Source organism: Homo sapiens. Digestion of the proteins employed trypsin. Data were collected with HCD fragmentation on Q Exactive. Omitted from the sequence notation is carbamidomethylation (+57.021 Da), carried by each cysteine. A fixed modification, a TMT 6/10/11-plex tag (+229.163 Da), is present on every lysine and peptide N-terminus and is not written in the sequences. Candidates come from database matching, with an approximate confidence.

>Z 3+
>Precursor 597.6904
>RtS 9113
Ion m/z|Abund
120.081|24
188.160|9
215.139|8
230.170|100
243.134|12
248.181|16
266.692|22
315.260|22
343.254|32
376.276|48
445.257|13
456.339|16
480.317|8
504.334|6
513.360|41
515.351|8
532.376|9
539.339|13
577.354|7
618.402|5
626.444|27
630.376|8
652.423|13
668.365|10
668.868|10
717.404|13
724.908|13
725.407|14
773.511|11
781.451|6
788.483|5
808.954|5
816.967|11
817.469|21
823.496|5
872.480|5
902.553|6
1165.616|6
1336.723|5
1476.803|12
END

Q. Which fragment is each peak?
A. 376.276 = y1 +K; 532.376 = y2 +R; 266.692 = y2 2+; 445.257 = y5 2+ +NQD; 1165.616 = y7 +FE; 668.365 = y9 2+ +GI; 724.908 = y10 2+ +L; 343.254 = b1 +L; 456.339 = b2 +L; 513.360 = b3 +G; 626.444 = b4 +I; 773.511 = b5 +F; 902.553 = b6 +E; 515.351 = y2-NH3; 630.376 = y3-NH3; 872.480 = y5-NH3; 315.260 = a1; 120.081 = imm F; 230.170 = whole tag; 668.868 = y9 2+ isotope; 725.407 = y10 2+ isotope

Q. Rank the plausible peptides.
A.
1. LLGIFENQDRK (99%)

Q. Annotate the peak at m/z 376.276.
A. The identity of the m/z 376.276 peak is y1: the last residue (K), charge 1+.

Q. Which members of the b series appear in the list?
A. b1, b2, b3, b4, b5 and b6.

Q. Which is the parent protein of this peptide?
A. Diphosphoinositol polyphosphate phosphohydrolase 2 (NUDT4, Q9NZJ9), residues 80 to 90.

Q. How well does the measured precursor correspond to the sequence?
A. The calculated value is m/z 597.6891, and the resulting error is +2.1 ppm.